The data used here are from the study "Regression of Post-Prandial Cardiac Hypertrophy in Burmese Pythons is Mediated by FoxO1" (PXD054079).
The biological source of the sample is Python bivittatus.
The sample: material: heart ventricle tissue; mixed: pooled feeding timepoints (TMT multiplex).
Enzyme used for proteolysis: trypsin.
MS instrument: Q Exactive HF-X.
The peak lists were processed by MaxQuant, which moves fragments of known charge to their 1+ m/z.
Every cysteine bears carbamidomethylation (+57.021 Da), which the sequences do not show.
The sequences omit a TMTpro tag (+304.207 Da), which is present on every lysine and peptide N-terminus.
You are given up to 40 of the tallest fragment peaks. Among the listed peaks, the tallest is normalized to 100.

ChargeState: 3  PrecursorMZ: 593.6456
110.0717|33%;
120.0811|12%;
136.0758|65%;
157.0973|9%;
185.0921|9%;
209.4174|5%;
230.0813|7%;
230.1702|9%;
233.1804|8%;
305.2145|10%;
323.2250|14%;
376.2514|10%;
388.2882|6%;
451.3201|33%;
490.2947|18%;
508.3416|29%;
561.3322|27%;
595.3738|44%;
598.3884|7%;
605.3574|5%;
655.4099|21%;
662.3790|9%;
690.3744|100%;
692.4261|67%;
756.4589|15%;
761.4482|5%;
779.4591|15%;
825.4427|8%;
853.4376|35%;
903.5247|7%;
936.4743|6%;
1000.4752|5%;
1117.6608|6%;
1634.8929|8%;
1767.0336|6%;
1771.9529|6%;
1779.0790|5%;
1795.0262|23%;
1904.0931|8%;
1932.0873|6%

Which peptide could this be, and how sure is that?
ANAEYM[+15.9949]SPSGK, probability 0.99

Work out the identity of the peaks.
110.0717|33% [?];
120.0811|12% [?];
136.0758|65% [immonium Y];
157.0973|9% [int. SP-CO];
185.0921|9% [int. SP];
209.4174|5% [?];
230.0813|7% [?];
230.1702|9% [?];
233.1804|8% [?];
305.2145|10% [whole tag];
323.2250|14% [?];
376.2514|10% [b1];
388.2882|6% [?];
451.3201|33% [y1];
490.2947|18% [b2];
508.3416|29% [y2];
561.3322|27% [b3];
595.3738|44% [y3];
598.3884|7% [?];
605.3574|5% [?];
655.4099|21% [?];
662.3790|9% [a4];
690.3744|100% [b4];
692.4261|67% [y4];
756.4589|15% [?];
761.4482|5% [y5-H2O];
779.4591|15% [y5];
825.4427|8% [a5];
853.4376|35% [b5];
903.5247|7% [?];
936.4743|6% [b6-CH4SO];
1000.4752|5% [b6];
1117.6608|6% [?];
1634.8929|8% [?];
1767.0336|6% [?];
1771.9529|6% [?];
1779.0790|5% [?];
1795.0262|23% [?];
1904.0931|8% [?];
1932.0873|6% [?]

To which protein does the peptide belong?
Metaxin-2 (MTX2, A0A9F5MVJ6), residues 12 to 22.

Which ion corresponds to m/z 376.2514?
The signal at m/z 376.2514 is annotated b1: the first residue (A), charge 1+.

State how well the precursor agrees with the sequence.
The calculated m/z comes out at 593.6461, for an error of -0.9 ppm.